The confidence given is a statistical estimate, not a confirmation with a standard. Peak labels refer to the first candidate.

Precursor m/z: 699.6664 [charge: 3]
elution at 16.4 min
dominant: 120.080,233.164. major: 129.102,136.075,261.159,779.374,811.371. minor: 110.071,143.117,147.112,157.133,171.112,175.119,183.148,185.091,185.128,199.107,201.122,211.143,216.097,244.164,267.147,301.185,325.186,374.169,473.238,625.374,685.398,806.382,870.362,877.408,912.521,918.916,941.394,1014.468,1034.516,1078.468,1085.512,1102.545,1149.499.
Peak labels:
y1	175.119
y9	1078.468
y10	1149.499
y14²⁺	811.371
y16²⁺	918.916
b2	261.159
y8-CH4SO	877.408
y9-CH4SO	1014.468
y10-CH4SO	1085.512
y14-CH4SO²⁺	779.374
a2	233.164
internal VA-CO	143.117
internal VA	171.112
internal LS	201.122
internal SQ	216.097
internal PFE	374.169
internal PFEV	473.238
H immonium	110.071
F immonium	120.080
Sequence: FLSQPFEVAHAFTNM(ox)EGR
Confidence in the match: 90%
Next best: none in contention
Formula: C94H137N25O28S | Monoisotopic mass: 2095.9786 Da | Mass error: -0.6 ppm | Share of listed intensity explained: 63% | Backbone bonds with an ion: 5 of 17 | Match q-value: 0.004 | Source protein: ATP synthase F(1) complex catalytic subunit beta, mitochondrial (atp5f1b, Q55CS9) | Taxon: Dictyostelium discoideum | Measured neutral mass: 2095.977 Da

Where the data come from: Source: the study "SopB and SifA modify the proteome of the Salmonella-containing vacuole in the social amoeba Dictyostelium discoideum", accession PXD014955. Species listed for the study: Dictyostelium discoideum and Salmonella enterica subsp. enterica serovar Typhimurium str. 14028S. Conditions of this sample: fraction: gel slice 6. The peptides result from digestion with trypsin. MS/MS on Q Exactive, fragmentation by HCD.